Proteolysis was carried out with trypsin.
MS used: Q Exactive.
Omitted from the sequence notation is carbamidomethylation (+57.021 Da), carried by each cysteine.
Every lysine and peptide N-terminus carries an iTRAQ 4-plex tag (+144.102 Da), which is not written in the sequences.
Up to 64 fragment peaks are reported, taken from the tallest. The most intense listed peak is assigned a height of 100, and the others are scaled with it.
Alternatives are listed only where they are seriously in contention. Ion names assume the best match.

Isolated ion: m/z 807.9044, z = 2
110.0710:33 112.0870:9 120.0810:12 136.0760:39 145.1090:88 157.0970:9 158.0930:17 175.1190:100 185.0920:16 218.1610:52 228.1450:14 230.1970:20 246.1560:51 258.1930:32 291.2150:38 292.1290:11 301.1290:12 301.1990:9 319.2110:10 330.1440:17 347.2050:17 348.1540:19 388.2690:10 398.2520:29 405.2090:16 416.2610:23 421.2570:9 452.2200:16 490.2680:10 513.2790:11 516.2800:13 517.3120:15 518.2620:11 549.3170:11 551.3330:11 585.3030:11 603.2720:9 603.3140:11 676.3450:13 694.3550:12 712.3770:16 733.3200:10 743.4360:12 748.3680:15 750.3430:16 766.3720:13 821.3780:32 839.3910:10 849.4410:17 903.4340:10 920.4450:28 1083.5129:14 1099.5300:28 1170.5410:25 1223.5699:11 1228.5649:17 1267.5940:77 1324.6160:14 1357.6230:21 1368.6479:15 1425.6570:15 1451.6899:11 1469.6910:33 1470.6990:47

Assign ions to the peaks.
y1 at 175.1190, y3 at 421.2570, y4 at 549.3170, y5 at 712.3770, y6 at 849.4410, y8 at 1099.5300, y9 at 1228.5649, y10 at 1357.6230, b1 at 258.1930, b3 at 516.2800, b4 at 603.3140, b5 at 766.3720, b6 at 903.4340, b6^2+ at 452.2200, y1-NH3 at 158.0930, b4-H2O at 585.3030, b5-H2O at 748.3680, a1 at 230.1970, imm(H) at 110.0710, imm(R-NH3) at 112.0870, imm(F) at 120.0810, imm(Y) at 136.0760, intact tag at 145.1090

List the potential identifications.
LEESYHYQVFR
Est. probability: 0.99

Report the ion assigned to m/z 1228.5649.
The peak at m/z 1228.5649 belongs to y9, i.e. the last 9 residues (ESYHYQVFR), charge 1+.

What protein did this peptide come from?
Spectrin alpha chain, erythrocytic 1 (Spta1, P08032), residues 48 to 58.

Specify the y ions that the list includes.
y1, y3, y4, y5, y6, y8, y9 and y10.

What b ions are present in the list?
b1, b3, b4, b5 and b6.